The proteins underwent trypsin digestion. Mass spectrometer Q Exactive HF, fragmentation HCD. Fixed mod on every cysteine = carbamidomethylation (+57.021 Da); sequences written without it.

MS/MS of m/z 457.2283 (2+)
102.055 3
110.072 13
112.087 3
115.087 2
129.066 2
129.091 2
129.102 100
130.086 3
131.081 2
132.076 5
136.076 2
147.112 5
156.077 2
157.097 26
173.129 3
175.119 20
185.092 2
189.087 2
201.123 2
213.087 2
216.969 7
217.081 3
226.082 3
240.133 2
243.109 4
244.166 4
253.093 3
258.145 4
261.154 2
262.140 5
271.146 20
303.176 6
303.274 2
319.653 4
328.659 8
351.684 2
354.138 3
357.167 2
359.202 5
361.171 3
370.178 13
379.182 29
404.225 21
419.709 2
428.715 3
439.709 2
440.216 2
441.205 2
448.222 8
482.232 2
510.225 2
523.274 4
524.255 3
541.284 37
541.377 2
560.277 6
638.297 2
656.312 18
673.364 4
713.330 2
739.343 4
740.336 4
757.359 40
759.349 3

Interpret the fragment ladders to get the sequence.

The neutral mass is 912.442 Da for the 2+ precursor at m/z 457.2283.

y-ion ladder, read starting at the C-terminus, from H2O plus a proton (19.018):
y1 175.119: +156.101 = R
y2 303.176: +128.057 = Q
y3 404.225: +101.049 = T
y4 541.284: +137.059 = H
y5 656.312: +115.028 = D
y6 757.359: +101.047 = T
Intact peptide (MH+) less the final y ion: 156.09 = a gap (could be R, or G + V, in either order)

The b series goes from the N-terminus, and its starting value is a proton (1.007):
b 157.097: +156.090 = a gap (could be R, or G + V, in either order)
b 258.145: +101.048 = T
b 739.343: +481.198 = a gap that this step does not resolve
Step from the final b ion to the whole peptide (MH+ - H2O): 156.10 = R

These steps get as far as <156.090>TDHTQR, leaving the gaps open.

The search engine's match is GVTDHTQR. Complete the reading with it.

156.090 Da is GV, whose residues add up to 156.090.
The whole peptide comes to 912.441 Da, against 912.442 measured.

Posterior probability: 0.99
Ion assignments:
175.119: y1
303.176: y2
404.225: y3
541.284: y4
271.146: y4++
656.312: y5
328.659: y5++
757.359: y6
379.182: y6++
428.715: y7++
157.097: b2
258.145: b3
739.343: b7
523.274: y4-H2O
524.255: y4-NH3
262.140: y4-H2O++
638.297: y5-H2O
319.653: y5-H2O++
740.336: y6-NH3
419.709: y7-H2O++
240.133: b3-H2O
361.171: b7-H2O++
129.102: a2
448.222: precursor-H2O++
173.129: int VT-CO
189.087: int TD-CO
201.123: int VT
217.081: int TD
253.093: int DH
354.138: int TDH
110.072: immonium H
112.087: immonium R-NH3